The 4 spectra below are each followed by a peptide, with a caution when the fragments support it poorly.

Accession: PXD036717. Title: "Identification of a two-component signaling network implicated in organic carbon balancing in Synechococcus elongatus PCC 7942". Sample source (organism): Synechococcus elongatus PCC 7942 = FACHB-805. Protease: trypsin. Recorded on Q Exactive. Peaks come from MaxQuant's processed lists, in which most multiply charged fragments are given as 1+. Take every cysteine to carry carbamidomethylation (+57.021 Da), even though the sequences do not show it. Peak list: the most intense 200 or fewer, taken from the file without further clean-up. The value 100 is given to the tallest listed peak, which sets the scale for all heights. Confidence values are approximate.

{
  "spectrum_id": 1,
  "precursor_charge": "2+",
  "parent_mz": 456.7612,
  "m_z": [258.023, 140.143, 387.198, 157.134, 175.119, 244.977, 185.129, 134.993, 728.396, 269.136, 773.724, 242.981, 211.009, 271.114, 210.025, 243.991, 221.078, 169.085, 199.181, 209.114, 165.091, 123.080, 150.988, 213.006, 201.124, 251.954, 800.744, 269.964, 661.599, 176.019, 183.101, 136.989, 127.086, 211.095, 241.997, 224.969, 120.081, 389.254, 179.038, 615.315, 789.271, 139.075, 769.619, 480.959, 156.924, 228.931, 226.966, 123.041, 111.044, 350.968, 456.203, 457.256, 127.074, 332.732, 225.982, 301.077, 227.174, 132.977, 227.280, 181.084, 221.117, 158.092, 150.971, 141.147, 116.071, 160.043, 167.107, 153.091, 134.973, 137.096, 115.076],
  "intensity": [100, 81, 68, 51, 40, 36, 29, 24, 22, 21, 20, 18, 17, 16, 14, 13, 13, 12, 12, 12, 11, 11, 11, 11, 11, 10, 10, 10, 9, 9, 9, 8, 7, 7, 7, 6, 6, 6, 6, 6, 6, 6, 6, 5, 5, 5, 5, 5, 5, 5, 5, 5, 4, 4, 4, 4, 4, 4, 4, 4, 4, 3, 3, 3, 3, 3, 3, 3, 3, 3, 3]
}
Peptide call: AILLDPDR
Chance of being right: 0.35
Measured neutral mass: 911.508 Da
Interpreted peaks:
ion	m/z
y3	387.20
a2	157.13
y1	175.12
b2	185.13
y6	728.40
y5	615.32
y1-NH3	158.09

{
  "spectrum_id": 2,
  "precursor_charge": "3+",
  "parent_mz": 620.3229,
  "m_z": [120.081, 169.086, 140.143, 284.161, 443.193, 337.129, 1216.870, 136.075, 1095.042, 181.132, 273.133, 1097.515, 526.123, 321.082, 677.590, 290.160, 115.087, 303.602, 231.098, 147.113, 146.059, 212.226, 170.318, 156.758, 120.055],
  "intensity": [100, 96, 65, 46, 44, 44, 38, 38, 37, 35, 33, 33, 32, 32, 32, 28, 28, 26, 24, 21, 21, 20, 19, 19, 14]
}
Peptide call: unassigned
Measured neutral mass: 1857.947 Da

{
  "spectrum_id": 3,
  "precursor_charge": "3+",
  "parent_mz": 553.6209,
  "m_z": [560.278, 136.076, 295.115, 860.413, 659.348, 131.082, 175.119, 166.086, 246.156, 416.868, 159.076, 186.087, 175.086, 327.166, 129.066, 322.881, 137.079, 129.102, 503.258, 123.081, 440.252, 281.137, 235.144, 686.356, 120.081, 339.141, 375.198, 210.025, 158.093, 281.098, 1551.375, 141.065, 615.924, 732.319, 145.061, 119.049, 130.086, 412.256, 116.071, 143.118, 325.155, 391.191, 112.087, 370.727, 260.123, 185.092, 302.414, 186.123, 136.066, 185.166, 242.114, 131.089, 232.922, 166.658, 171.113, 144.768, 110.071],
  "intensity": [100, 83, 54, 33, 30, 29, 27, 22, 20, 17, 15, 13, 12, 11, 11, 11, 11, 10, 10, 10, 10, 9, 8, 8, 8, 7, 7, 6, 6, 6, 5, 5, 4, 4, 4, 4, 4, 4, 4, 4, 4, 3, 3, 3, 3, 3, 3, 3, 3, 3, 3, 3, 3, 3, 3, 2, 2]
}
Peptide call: unidentified
Measured neutral mass: 1657.841 Da

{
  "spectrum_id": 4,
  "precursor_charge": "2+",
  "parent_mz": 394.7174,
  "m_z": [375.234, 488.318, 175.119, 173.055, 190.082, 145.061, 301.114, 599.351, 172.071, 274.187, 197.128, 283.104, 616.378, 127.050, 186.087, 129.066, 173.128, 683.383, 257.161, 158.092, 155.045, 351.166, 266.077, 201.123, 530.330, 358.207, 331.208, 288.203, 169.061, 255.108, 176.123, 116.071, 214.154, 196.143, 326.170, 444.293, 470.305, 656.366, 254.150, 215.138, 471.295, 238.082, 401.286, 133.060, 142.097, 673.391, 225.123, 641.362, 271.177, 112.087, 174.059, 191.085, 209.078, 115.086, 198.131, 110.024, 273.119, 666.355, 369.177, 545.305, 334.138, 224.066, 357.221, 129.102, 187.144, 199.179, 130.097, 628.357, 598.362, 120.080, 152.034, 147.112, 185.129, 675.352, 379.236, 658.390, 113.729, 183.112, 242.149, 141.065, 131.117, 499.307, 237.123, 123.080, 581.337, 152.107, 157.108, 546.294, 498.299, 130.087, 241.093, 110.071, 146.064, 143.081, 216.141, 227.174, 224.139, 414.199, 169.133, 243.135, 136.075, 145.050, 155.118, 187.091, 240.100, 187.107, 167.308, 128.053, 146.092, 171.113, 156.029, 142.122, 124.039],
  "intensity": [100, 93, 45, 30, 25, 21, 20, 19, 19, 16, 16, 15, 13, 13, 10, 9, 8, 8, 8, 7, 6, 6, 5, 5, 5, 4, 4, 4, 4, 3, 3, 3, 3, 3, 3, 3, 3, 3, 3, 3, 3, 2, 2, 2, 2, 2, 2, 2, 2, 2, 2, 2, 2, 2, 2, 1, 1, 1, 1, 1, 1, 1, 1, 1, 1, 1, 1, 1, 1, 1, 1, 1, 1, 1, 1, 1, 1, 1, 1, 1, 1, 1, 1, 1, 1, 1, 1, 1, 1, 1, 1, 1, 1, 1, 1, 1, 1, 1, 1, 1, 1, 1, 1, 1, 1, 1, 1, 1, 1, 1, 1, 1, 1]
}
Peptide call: unassigned
Measured neutral mass: 787.420 Da